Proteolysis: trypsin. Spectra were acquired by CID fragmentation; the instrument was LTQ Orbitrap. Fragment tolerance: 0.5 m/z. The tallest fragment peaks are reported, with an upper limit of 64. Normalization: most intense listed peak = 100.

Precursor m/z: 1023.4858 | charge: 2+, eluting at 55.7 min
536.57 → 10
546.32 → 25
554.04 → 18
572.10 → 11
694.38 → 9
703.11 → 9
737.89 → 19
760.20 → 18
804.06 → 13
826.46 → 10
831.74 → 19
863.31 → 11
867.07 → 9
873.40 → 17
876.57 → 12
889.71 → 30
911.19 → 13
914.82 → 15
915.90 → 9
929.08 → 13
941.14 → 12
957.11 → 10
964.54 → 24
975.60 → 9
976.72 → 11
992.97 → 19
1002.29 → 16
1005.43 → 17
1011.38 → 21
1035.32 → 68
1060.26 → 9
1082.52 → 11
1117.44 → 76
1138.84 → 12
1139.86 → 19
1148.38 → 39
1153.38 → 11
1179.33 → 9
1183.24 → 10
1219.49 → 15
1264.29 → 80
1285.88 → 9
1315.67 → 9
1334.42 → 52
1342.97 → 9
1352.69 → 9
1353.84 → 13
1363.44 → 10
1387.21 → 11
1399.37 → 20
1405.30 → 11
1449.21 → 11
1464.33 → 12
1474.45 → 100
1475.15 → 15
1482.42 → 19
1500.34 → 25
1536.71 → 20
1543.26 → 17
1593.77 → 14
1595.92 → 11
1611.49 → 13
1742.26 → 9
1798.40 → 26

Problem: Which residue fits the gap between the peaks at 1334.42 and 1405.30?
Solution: The residue matching the gap of 70.88 is alanine (A), residue mass 71.04.

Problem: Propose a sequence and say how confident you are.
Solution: FFASGMADALATC[Carbamidomethyl]AEALATK (prob. 0.99)

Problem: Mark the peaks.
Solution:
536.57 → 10 ?
546.32 → 25 ?
554.04 → 18 ?
572.10 → 11 ?
694.38 → 9 ?
703.11 → 9 y7
737.89 → 19 ?
760.20 → 18 ?
804.06 → 13 ?
826.46 → 10 ?
831.74 → 19 ?
863.31 → 11 y8
867.07 → 9 ?
873.40 → 17 ?
876.57 → 12 y18^2
889.71 → 30 ?
911.19 → 13 ?
914.82 → 15 ?
915.90 → 9 ?
929.08 → 13 ?
941.14 → 12 ?
957.11 → 10 ?
964.54 → 24 y9
975.60 → 9 ?
976.72 → 11 ?
992.97 → 19 ?
1002.29 → 16 ?
1005.43 → 17 ?
1011.38 → 21 b10
1035.32 → 68 y10
1060.26 → 9 ?
1082.52 → 11 ?
1117.44 → 76 ?
1138.84 → 12 ?
1139.86 → 19 ?
1148.38 → 39 y11
1153.38 → 11 ?
1179.33 → 9 ?
1183.24 → 10 b12
1219.49 → 15 y12
1264.29 → 80 ?
1285.88 → 9 ?
1315.67 → 9 ?
1334.42 → 52 y13
1342.97 → 9 ?
1352.69 → 9 ?
1353.84 → 13 ?
1363.44 → 10 ?
1387.21 → 11 ?
1399.37 → 20 ?
1405.30 → 11 y14
1449.21 → 11 ?
1464.33 → 12 ?
1474.45 → 100 ?
1475.15 → 15 ?
1482.42 → 19 ?
1500.34 → 25 ?
1536.71 → 20 y15
1543.26 → 17 ?
1593.77 → 14 y16
1595.92 → 11 ?
1611.49 → 13 ?
1742.26 → 9 ?
1798.40 → 26 ?

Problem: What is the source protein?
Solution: Glycerol dehydrogenase (C8U37_10421, A0A2T5INH3), residues 163 to 182.

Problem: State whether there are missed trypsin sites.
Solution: The peptide contains none.